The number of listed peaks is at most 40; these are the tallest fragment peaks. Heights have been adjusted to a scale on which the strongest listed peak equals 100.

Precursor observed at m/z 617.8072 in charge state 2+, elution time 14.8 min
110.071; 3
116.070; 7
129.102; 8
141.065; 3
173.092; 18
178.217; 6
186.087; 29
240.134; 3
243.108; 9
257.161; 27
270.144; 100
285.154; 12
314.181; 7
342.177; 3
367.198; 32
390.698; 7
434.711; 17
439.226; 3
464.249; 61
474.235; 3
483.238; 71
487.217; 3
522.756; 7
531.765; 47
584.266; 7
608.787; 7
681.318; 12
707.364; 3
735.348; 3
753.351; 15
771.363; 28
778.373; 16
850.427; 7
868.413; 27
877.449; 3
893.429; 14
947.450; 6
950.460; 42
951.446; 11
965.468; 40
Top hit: GGAVGGEKDPPPPG [confident, 99%]
Modified residues: none | Molecular formula: C53H83N15O19 | Monoisotopic mass: 1233.5990 Da | Error: +0.7 ppm | Share of listed intensity explained: 84% | Bond coverage: 8 of 13 | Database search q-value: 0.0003 | Measured neutral mass: 1233.600 Da | Order not fixed by the main ion series: G1-A3, G6-E7, K8-D9, P13-G14
Ions assigned: 173.092 [y2], 186.087 [b3], 257.161 [a4], 270.144 [y3], 285.154 [b4], 314.181 [a5], 342.177 [b5], 367.198 [y4], 434.711 [b10(2+)], 464.249 [y5], 474.235 [b11-H2O(2+)], 483.238 [b11(2+)], 522.756 [b12-H2O(2+)], 531.765 [b12(2+)], 707.364 [y7], 753.351 [b9-H2O], 771.363 [b9], 868.413 [b10], 893.429 [y9], 947.450 [b11-H2O], 950.460 [y10], 965.468 [b11]

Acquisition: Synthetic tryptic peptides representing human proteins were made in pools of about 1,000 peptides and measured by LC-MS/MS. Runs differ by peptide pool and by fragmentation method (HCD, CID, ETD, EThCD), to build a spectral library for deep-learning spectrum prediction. Conditions of this sample: run type: standard; material: synthetic tryptic peptide pool. Peptides were fragmented with HCD and the spectra were recorded on Orbitrap Fusion ETD. The sample consists of synthetic peptides.